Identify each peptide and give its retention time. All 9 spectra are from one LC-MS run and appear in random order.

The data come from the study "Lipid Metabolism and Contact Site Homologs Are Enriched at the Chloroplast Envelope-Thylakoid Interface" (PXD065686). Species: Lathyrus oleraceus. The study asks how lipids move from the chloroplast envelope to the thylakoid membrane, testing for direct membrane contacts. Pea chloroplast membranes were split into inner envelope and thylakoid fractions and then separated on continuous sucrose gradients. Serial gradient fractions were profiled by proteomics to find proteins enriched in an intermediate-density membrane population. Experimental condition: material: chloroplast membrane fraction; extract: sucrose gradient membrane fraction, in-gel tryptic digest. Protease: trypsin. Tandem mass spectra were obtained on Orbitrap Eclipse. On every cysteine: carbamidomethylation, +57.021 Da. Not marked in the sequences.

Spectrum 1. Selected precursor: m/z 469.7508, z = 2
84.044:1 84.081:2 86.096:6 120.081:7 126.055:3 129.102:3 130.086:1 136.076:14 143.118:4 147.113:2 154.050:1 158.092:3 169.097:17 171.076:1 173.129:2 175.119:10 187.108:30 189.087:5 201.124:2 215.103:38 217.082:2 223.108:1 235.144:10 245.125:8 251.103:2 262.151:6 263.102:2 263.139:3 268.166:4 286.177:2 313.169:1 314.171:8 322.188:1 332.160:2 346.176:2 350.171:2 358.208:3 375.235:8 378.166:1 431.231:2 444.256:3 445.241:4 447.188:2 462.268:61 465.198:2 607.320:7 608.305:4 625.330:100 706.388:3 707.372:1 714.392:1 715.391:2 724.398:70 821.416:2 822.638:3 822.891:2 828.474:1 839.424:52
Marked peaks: 175.119 is y1, 262.151 is y2, 375.235 is y3, 462.268 is y4, 625.330 is y5, 313.169 is y5^2+, 724.398 is y6, 839.424 is y7, 215.103 is b2, 314.171 is b3, 158.092 is y1-NH3, 245.125 is y2-NH3, 358.208 is y3-NH3, 444.256 is y4-H2O, 445.241 is y4-NH3, 607.320 is y5-H2O, 608.305 is y5-NH3, 706.388 is y6-H2O, 707.372 is y6-NH3, 821.416 is y7-H2O, 187.108 is a2, 286.177 is a3, 173.129 is internal-SL-CO, 201.124 is internal-SL, 223.108 is internal-YS-CO, 235.144 is internal-VY-CO, 251.103 is internal-YS, 263.139 is internal-VY, 332.160 is internal-VYS-H2O, 350.171 is internal-VYS, 378.166 is internal-DVY, 465.198 is internal-DVYS, 86.096 is immonium L/I, 136.076 is immonium Y
Best candidate: VDVYSLSR (0.99)
Retention time: 43.4 min

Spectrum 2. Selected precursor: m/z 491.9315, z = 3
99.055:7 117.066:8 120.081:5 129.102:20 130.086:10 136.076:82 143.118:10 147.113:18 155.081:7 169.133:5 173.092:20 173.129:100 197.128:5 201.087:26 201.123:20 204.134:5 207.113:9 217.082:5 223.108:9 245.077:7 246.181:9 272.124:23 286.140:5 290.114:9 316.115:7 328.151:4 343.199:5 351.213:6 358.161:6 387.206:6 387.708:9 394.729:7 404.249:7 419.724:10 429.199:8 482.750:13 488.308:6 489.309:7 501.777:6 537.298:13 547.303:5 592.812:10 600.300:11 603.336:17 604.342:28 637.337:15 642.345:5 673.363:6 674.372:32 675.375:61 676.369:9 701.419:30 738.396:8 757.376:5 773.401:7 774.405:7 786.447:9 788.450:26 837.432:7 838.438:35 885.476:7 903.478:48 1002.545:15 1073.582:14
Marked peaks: 147.113 is y1, 404.249 is y3, 701.419 is y6, 351.213 is y6^2+, 788.450 is y7, 394.729 is y7^2+, 903.478 is y8, 1002.545 is y9, 501.777 is y9^2+, 1073.582 is y10, 537.298 is y10^2+, 637.337 is y12^2+, 201.123 is b2, 129.102 is y1-H2O, 130.086 is y1-NH3, 592.812 is y11-H2O^2+, 173.129 is a2, 272.124 is internal-AEA, 286.140 is internal-AVD
Best candidate: SLAEAVDSPSLKEK (0.99)
Retention time: 38.1 min

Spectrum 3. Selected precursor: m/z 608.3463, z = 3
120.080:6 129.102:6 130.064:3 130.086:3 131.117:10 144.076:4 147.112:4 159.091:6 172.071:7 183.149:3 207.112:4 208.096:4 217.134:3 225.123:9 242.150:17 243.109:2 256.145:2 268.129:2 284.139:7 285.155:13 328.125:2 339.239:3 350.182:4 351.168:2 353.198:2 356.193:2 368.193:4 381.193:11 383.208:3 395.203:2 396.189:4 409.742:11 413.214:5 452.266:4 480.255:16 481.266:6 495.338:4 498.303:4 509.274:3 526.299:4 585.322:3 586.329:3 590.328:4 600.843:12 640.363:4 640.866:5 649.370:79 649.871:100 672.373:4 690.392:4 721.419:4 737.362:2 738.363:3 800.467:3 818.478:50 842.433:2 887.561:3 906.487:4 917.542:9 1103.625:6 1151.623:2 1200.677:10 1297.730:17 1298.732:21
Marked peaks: 147.112 is y1, 721.419 is y6, 818.478 is y7, 409.742 is y7^2+, 917.542 is y8, 1103.625 is y9, 1200.677 is y10, 600.843 is y10^2+, 1297.730 is y11, 649.370 is y11^2+, 242.150 is b2, 356.193 is b3, 413.214 is b4, 526.299 is b5, 906.487 is b8, 129.102 is y1-H2O, 130.086 is y1-NH3, 590.328 is y5-H2O, 800.467 is y7-H2O, 640.363 is y11-H2O^2+, 225.123 is b2-NH3, 395.203 is b4-H2O, 396.189 is b4-NH3, 509.274 is b5-NH3, 498.303 is a5, 144.076 is internal-NG-CO, 172.071 is internal-NG, 243.109 is internal-QN, 256.145 is internal-PW-CO, 284.139 is internal-PW, 285.155 is internal-NGI, 339.239 is internal-PLK, 381.193 is internal-PPW, 383.208 is internal-PWV, 672.373 is internal-PLKGFE, 120.080 is immonium F, 159.091 is immonium W, 640.866 is y11-H2O^2+ isotope, 649.871 is y11^2+ isotope, 1298.732 is y11 isotope
Best candidate: LQNGIPPWVPLKGFEK (0.99)
Retention time: 86.3 min

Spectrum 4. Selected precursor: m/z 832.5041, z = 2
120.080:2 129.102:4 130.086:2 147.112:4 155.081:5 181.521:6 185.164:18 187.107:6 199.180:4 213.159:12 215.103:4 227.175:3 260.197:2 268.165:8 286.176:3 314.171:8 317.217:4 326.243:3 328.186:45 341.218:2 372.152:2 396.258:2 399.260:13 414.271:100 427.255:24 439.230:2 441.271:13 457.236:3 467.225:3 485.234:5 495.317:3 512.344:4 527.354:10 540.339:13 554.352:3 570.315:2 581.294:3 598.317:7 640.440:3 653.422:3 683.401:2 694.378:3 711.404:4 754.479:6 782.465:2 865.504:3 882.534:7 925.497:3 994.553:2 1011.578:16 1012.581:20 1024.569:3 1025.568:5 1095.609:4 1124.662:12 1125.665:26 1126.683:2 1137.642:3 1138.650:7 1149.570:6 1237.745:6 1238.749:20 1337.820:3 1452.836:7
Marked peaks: 147.112 is y1, 260.197 is y2, 317.217 is y3, 414.271 is y4, 527.354 is y5, 640.440 is y6, 754.479 is y7, 882.534 is y8, 1011.578 is y9, 1124.662 is y10, 1237.745 is y11, 213.159 is b2, 328.186 is b3, 427.255 is b4, 540.339 is b5, 653.422 is b6, 782.465 is b7, 1024.569 is b9, 1137.642 is b10, 129.102 is y1-H2O, 130.086 is y1-NH3, 396.258 is y4-H2O, 994.553 is y9-NH3, 185.164 is a2, 399.260 is a4, 512.344 is a5, 155.081 is internal-PG, 187.107 is internal-VD-CO, 199.180 is internal-LI-CO, 215.103 is internal-VD, 227.175 is internal-LI, 268.165 is internal-IPG, 314.171 is internal-VDV, 326.243 is internal-VLI, 341.218 is internal-NII, 372.152 is internal-EQN, 441.271 is internal-DVLI, 485.234 is internal-IEQN, 1012.581 is y9 isotope
Best candidate: IVDVLIEQNIIPGIK (0.99)
Retention time: 99.7 min

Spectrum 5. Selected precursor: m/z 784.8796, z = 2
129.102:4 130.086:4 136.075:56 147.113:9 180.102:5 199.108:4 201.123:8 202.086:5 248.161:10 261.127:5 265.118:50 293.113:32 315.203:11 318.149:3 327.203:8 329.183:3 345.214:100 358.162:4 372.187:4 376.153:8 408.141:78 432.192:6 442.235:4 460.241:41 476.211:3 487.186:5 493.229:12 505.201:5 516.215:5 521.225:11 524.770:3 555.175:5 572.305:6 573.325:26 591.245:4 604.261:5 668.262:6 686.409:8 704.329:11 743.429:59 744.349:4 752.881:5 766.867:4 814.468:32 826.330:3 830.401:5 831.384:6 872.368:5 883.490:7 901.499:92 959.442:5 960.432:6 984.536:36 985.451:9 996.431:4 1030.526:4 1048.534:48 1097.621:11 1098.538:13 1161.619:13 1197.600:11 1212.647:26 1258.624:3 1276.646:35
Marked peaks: 147.113 is y1, 248.161 is y2, 345.214 is y3, 460.241 is y4, 573.325 is y5, 686.409 is y6, 743.429 is y7, 814.468 is y8, 901.499 is y9, 1048.534 is y10, 524.770 is y10^2+, 1161.619 is y11, 1276.646 is y12, 293.113 is b2, 408.141 is b3, 521.225 is b4, 668.262 is b5, 826.330 is b7, 996.431 is b9, 129.102 is y1-H2O, 130.086 is y1-NH3, 327.203 is y3-H2O, 442.235 is y4-H2O, 883.490 is y9-H2O, 984.536 is y10-CH4SO, 1030.526 is y10-H2O, 1097.621 is y11-CH4SO, 572.305 is y11-H2O^2+, 1212.647 is y12-CH4SO, 604.261 is b5-CH4SO, 265.118 is a2, 493.229 is a4, 752.881 is p-CH4SO^2+, 199.108 is internal-PT, 261.127 is internal-LM[Oxidation], 329.183 is internal-SAGI, 358.162 is internal-EDL, 376.153 is internal-DLM[Oxidation], 136.075 is immonium Y
Best candidate: YEDLM[Oxidation]SAGIIDPTK (0.99)
Retention time: 65.4 min

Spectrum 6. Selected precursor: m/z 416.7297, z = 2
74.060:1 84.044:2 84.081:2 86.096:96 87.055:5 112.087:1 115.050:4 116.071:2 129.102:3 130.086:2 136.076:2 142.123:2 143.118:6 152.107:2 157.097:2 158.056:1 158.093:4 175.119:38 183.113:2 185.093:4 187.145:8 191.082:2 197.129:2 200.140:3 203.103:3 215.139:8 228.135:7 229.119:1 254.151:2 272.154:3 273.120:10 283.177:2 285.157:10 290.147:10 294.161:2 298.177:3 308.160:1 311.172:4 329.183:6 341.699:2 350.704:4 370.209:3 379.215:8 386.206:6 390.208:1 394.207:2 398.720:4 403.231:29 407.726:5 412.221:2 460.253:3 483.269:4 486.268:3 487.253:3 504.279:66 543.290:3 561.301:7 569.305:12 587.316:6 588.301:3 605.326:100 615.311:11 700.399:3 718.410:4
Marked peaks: 175.119 is y1, 290.147 is y2, 403.231 is y3, 504.279 is y4, 605.326 is y5, 718.410 is y6, 115.050 is b2, 228.135 is b3, 329.183 is b4, 158.093 is y1-NH3, 273.120 is y2-NH3, 386.206 is y3-NH3, 486.268 is y4-H2O, 487.253 is y4-NH3, 587.316 is y5-H2O, 588.301 is y5-NH3, 294.161 is y5-H2O^2+, 700.399 is y6-H2O, 350.704 is y6-H2O^2+, 379.215 is y7-H2O^2+, 311.172 is b4-H2O, 412.221 is b5-H2O, 87.055 is a2, 200.140 is a3, 407.726 is p-H2O^2+, 185.093 is internal-TT-H2O, 187.145 is internal-LT-CO, 197.129 is internal-LT-H2O, 203.103 is internal-TT, 215.139 is internal-LT, 229.119 is internal-LD, 74.060 is immonium T, 86.096 is immonium L/I, 112.087 is immonium R-NH3
Best candidate: GGLTTLDR (0.99)
Retention time: 25.1 min

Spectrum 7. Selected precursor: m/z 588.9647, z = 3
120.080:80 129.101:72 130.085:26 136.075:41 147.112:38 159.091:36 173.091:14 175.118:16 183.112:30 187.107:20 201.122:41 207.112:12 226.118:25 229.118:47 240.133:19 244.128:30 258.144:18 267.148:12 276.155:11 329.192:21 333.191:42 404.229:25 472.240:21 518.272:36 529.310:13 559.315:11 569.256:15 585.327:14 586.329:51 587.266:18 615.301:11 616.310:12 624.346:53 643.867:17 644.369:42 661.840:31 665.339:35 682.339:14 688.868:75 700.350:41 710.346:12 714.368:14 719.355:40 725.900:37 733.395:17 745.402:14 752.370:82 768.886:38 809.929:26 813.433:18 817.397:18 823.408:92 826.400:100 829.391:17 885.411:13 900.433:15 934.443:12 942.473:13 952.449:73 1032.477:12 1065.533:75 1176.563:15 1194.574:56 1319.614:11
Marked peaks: 147.112 is y1, 333.191 is y2, 404.229 is y3, 518.272 is y4, 665.339 is y5, 752.370 is y6, 823.408 is y7, 952.449 is y8, 1065.533 is y9, 1194.574 is y10, 661.840 is y11^2+, 719.355 is y12^2+, 768.886 is y13^2+, 826.400 is y14^2+, 229.118 is b2, 700.350 is b6, 813.433 is b7, 942.473 is b8, 129.101 is y1-H2O, 130.085 is y1-NH3, 934.443 is y8-H2O, 1176.563 is y10-H2O, 710.346 is y12-H2O^2+, 817.397 is y14-H2O^2+, 682.339 is b6-H2O, 615.301 is b11-H2O^2+, 201.122 is a2, 240.133 is internal-KE-H2O, 244.128 is internal-DK, 258.144 is internal-KE, 472.240 is internal-VDKE, 120.080 is immonium F, 159.091 is immonium W
Best candidate: IDVDKELEASFNAWK (0.99)
Retention time: 90.2 min

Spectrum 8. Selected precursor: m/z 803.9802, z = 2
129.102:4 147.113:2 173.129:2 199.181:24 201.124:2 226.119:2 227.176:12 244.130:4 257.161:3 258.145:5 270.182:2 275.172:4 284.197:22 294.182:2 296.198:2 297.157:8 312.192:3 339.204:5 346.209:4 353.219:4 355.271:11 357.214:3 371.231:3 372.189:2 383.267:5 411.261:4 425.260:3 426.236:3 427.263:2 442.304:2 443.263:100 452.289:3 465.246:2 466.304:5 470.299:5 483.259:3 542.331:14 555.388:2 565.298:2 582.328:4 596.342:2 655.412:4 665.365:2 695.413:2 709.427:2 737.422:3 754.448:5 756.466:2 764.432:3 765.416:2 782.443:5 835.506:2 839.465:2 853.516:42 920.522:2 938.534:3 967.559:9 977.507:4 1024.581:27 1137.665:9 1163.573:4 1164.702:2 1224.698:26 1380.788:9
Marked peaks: 147.113 is y1, 275.172 is y2, 346.209 is y3, 443.263 is y4, 542.331 is y5, 655.412 is y6, 756.466 is y7, 853.516 is y8, 427.263 is y8^2+, 967.559 is y9, 1024.581 is y10, 1137.665 is y11, 1224.698 is y12, 1380.788 is y14, 227.176 is b2, 284.197 is b3, 383.267 is b4, 470.299 is b5, 754.448 is b8, 1164.702 is b12, 129.102 is y1-H2O, 257.161 is y2-H2O, 258.145 is y2-NH3, 426.236 is y4-NH3, 835.506 is y8-H2O, 452.289 is b5-H2O, 737.422 is b8-NH3, 199.181 is a2, 355.271 is a4, 442.304 is a5, 173.129 is internal-SL-CO, 201.124 is internal-SL, 226.119 is internal-GVS-H2O, 244.130 is internal-GVS, 270.182 is internal-IGV, 294.182 is internal-PTL-H2O, 297.157 is internal-PAQ, 312.192 is internal-PTL, 357.214 is internal-IGVS, 372.189 is internal-SLGN, 411.261 is internal-PTLV
Best candidate: LIGVSLGNPTLVPAQK (0.99)
Retention time: 80.3 min

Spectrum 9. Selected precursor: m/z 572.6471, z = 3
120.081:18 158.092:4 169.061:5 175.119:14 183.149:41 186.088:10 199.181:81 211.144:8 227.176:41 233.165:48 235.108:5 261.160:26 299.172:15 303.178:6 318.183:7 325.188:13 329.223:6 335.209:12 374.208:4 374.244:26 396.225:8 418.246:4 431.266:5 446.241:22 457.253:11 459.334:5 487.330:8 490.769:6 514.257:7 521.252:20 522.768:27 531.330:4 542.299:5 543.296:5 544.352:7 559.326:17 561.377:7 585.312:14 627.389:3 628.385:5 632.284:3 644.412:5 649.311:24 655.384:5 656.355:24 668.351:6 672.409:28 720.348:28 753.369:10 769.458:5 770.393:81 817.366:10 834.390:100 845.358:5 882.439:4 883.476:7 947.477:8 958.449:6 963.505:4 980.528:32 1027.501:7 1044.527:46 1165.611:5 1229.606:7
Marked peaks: 175.119 is y1, 303.178 is y2, 521.252 is y4, 649.311 is y5, 720.348 is y6, 834.390 is y7, 947.477 is y8, 1044.527 is y9, 522.768 is y9^2+, 1229.606 is y11, 227.176 is b2, 374.244 is b3, 487.330 is b4, 544.352 is b5, 672.409 is b6, 769.458 is b7, 158.092 is y1-NH3, 457.253 is y4-CH4SO, 585.312 is y5-CH4SO, 632.284 is y5-NH3, 770.393 is y7-CH4SO, 817.366 is y7-NH3, 883.476 is y8-CH4SO, 980.528 is y9-CH4SO, 1027.501 is y9-NH3, 490.769 is y9-CH4SO^2+, 514.257 is y9-NH3^2+, 1165.611 is y11-CH4SO, 655.384 is b6-NH3, 199.181 is a2, 459.334 is a4, 644.412 is a6, 183.149 is internal-PI-CO, 186.088 is internal-GQ, 211.144 is internal-PI, 233.165 is internal-IF-CO, 261.160 is internal-IF, 299.172 is internal-IGQ, 318.183 is internal-FIG, 325.188 is internal-PIN, 396.225 is internal-IGQP, 431.266 is internal-IFIG, 446.241 is internal-FIGQ, 120.081 is immonium F
Best candidate: IIFIGQPINAQM[Oxidation]AQR (0.99)
Retention time: 73.5 min